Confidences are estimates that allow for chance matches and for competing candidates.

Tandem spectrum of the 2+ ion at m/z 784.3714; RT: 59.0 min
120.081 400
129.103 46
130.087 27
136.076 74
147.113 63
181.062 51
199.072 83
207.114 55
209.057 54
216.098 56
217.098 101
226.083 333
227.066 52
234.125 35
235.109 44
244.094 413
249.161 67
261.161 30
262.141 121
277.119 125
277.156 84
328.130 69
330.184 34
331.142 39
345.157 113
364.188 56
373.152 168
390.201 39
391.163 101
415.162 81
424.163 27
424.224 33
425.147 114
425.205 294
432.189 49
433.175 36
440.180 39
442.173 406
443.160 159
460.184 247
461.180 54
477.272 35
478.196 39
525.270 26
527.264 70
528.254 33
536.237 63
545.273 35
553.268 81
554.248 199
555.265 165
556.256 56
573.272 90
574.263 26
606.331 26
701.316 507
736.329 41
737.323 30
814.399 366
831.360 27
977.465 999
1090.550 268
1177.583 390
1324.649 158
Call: ENFSIYIFEYDK
Confidence in the match: near certain
Mods: none
Monoisotopic mass: 1566.7242 Da
Error: +2.6 ppm
Share of listed intensity explained: 77%
From protein: EEF1A lysine methyltransferase 1 (EEF1AKMT1, Q8WVE0)
Protein's organism: Homo sapiens
Observed mass: 1566.728 Da
Order not fixed by the main ion series: E1-N2
Fragment matches:
- imm(F), 120.08
- y1-18, 129.10
- y1-17, 130.09
- imm(Y), 136.08
- y1, 147.11
- internal-FS-28, 207.11
- a2, 216.10
- internal-FS-18, 217.10
- b2-18, 226.08
- b2-17, 227.07
- internal-FS, 235.11
- b2, 244.09
- internal-IY-28, 249.16
- internal-IF, 261.16
- y2, 262.14
- internal-FE, 277.12
- internal-IY, 277.16
- internal-SIY, 364.19
- b3-18, 373.15
- internal-IFE, 390.20
- b3, 391.16
- internal-YIF, 424.22
- y3, 425.21
- internal-FEY, 440.18
- b4-18, 460.18
- internal-SIYI, 477.27
- b4, 478.20
- y4-18, 536.24
- internal-YIFE, 553.27
- y4, 554.25
- b5-18, 573.27
- y5, 701.32
- b6-18, 736.33
- b6-17, 737.32
- y6, 814.40
- y7, 977.47
- y8, 1090.55
- y9, 1177.58
- y10, 1324.65

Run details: Species of origin: Homo sapiens. Digest: trypsin. Ion dissociation was performed by HCD.